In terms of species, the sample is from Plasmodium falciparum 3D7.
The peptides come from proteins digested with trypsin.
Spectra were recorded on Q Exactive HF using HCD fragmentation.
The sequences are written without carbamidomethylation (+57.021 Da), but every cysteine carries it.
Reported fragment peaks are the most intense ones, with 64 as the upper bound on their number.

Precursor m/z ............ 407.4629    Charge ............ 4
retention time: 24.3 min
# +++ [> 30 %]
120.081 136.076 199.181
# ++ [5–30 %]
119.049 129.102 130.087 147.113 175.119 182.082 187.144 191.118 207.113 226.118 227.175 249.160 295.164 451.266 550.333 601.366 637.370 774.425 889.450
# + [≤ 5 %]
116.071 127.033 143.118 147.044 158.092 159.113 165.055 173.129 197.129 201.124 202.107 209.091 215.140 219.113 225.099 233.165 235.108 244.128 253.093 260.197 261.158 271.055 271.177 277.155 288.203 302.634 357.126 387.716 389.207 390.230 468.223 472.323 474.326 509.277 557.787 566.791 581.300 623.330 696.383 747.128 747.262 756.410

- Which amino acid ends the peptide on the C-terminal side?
  Arginine, i.e. R.

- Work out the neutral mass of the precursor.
  1625.822 Da, found by subtracting 1.00728 from the m/z and multiplying the difference by 4.

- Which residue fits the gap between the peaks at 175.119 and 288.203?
  The difference is 113.084, which corresponds to leucine or isoleucine (L/I), residue mass 113.084.

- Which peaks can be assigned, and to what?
  - immonium F, 120.08
- immonium Y, 136.08
- y1-NH3, 158.09
- y1, 175.12
- a2, 191.12
- int(AY-CO), 207.11
- b2, 219.11
- int(HS), 225.10
- int(AY), 235.11
- int(DK), 244.13
- int(YL-CO), 249.16
- int(DH), 253.09
- y2-NH3, 271.18
- int(YL), 277.16
- y2, 288.20
- y6^2, 387.72
- y3, 451.27
- int(KDHS), 468.22
- y8^2, 509.28
- y4, 550.33
- y9-H2O^2, 557.79
- y9^2, 566.79
- y10^2, 623.33
- y5, 637.37
- y6-H2O, 756.41
- y6, 774.43
- y7, 889.45

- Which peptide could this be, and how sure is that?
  {"FAYLDKDHSVYIR": 0.99}

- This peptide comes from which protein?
  1-deoxy-D-xylulose-5-phosphate synthase (PF3D7_1337200, Q8IDW0), residues 973 to 985.

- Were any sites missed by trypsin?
  Total missed: 1 (after K6).

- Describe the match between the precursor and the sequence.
  The m/z should be 407.4623 in theory, so the error is +1.4 ppm.